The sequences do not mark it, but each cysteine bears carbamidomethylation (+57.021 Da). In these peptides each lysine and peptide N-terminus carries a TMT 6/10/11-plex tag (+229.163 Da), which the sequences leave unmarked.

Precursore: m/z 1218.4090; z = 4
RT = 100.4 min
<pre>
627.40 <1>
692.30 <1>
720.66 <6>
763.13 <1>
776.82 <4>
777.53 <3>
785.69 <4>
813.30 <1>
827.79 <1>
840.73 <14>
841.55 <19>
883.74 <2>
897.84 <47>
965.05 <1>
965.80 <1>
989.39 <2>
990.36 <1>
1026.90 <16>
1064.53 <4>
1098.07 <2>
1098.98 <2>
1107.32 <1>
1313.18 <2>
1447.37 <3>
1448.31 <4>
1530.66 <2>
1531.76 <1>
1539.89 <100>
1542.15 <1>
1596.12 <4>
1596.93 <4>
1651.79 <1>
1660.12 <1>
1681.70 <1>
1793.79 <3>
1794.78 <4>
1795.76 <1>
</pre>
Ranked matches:
1. KIIPTLEEGLQLPSPTATSQLPLESDAVECLNYQHYK: 0.90
PTMs: only the fixed ones | Error: -0.3 ppm | Bond coverage: 5 of 36 | Protein: Heterogeneous nuclear ribonucleoprotein K (Hnrnpk, P61979) | Species: Mus musculus | Residues whose order the peaks leave open: K1-G9, P13-S14, P15-K37
Explained peaks:
- 720.66: b9++
- 776.82: b10++
- 785.69: a3
- 840.73: b11++
- 897.84: b12++
- 1026.90: y25+++
- 1447.37: y23++
- 1596.12: y26++

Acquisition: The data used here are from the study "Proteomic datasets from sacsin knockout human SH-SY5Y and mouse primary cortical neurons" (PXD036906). The sample derives from Mus musculus. The digest was prepared with trypsin. Fragmentation method: CID. Fragment masses are of low resolution, good to about 0.5 m/z.